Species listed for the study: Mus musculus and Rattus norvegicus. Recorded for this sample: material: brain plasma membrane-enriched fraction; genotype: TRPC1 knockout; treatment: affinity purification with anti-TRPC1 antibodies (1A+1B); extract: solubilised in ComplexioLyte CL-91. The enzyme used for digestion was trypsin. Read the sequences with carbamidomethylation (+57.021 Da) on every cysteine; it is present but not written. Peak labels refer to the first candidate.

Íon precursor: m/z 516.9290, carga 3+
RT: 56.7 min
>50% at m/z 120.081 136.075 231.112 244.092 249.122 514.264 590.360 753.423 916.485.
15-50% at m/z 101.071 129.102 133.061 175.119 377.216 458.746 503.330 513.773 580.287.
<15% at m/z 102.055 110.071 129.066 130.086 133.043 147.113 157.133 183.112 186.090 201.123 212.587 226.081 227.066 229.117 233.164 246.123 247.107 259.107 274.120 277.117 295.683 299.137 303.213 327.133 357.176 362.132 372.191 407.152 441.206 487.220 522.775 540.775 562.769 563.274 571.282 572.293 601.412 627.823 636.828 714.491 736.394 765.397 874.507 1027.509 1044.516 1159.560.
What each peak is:
imm(Q): 101.07
a1: 102.06
imm(F): 120.08
imm(Y): 136.08
y1: 175.12
internal SI-H2O: 183.11
internal SI: 201.12
internal LD: 229.12
internal DQ: 244.09
a2: 249.12
b2-H2O: 259.11
b2: 277.12
y5 2+: 295.68
internal YY-CO: 299.14
y2: 303.21
internal YY: 327.13
internal LDQ: 357.18
b3-H2O: 372.19
y6 2+: 377.22
internal DQY: 407.15
y7 2+: 458.75
b4-H2O: 487.22
y4: 503.33
y8-H2O 2+: 513.77
y8-NH3 2+: 514.26
y8 2+: 522.78
y9-H2O 2+: 571.28
y9 2+: 580.29
y5: 590.36
y10-H2O 2+: 627.82
y10 2+: 636.83
y6-NH3: 736.39
y6: 753.42
y7: 916.49
y8-NH3: 1027.51
y9: 1159.56
Candidates:
1) EFLDQYYSSIKR: almost certain
Elemental formula: C71H105N17O22
Calculated mass: 1547.7620 Da
Explained intensity: 78%
Bonds covered: 9 of 11
Measured neutral mass: 1547.765 Da
Residues the ladder does not order: E1-F2, S9-I10